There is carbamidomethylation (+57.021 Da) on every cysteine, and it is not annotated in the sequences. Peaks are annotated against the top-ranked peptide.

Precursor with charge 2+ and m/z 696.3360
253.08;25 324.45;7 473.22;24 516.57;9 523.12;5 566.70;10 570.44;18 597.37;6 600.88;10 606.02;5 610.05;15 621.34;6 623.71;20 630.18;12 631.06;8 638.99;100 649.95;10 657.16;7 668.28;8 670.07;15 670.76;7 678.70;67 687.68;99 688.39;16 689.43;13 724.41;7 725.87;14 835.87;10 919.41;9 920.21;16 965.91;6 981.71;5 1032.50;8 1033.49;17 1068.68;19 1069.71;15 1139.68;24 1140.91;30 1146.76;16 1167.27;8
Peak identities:
| m/z | ion |
|---|---|
| 473.22 | y4 |
| 724.41 | y6 +NH |
| 981.71 | y8 +EQ |
| 1068.68 | y9 +S |
| 1139.68 | y10 +A |
| 570.44 | y10++ |
| 638.99 | y11++ +H |
| 253.08 | b2 +DH |
| 668.28 | b6 |
| 919.41 | b8 +NH |
| 1032.50 | b9 +I |
| 1146.76 | b10 +N |
| 523.12 | b5-NH3 |
| 687.68 | precursor-H2O++ |
| 1069.71 | y9 iso1 |
Peptide call: DHASEQNHINVK (near certain)
Modified residues: none; Formula: C57H90N20O21; Theoretical neutral mass: 1390.6589 Da; Mass error: -1.1 ppm; Matched intensity: 53%; Backbone bonds with an ion: 8 of 11; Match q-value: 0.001; Precursor neutral mass: 1390.657 Da; Order taken from the database: E5-Q6, N7-H8, V11-K12

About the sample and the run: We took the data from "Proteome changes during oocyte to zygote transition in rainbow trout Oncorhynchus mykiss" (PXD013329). The sample analysed here came from Oncorhynchus mykiss. Conditions of this sample: material: egg; extract: 1% SDS lysate, in-gel trypsin digest. Peptides were produced with trypsin as the protease. Instrument: LTQ Orbitrap Elite, CID. Fragment masses are of low resolution, good to about 0.5 m/z.